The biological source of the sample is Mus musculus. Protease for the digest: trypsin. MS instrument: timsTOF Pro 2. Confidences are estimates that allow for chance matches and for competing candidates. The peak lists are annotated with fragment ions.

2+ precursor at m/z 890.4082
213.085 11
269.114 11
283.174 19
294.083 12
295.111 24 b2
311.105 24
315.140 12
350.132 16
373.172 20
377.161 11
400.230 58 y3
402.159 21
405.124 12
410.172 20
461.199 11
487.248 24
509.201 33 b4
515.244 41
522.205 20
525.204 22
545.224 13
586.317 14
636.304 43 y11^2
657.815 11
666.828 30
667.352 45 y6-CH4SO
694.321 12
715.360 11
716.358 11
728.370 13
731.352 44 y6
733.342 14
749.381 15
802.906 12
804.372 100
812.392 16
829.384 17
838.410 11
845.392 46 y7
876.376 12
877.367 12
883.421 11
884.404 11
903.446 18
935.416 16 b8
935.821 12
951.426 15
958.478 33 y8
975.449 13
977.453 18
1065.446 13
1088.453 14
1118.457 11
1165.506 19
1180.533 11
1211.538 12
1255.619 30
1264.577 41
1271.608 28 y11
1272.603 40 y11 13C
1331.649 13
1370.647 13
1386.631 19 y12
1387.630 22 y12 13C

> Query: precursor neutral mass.
1778.802 Da, from (m/z − 1.00728) × 2.

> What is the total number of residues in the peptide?
Peptide length = 15 residues.

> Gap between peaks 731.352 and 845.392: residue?
A residue mass of 114.043, that of asparagine (N), matches the observed gap of 114.040.

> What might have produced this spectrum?
MYVDPSEINPSM(ox)PQR
Estimated probability: 99%
Not ruled out: -

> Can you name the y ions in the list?
y3, y6, y7, y8, y11 and y12.

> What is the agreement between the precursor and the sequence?
The calculated m/z equals 890.4057; accordingly, the error equals +2.9 ppm.

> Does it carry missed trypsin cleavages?
No, none.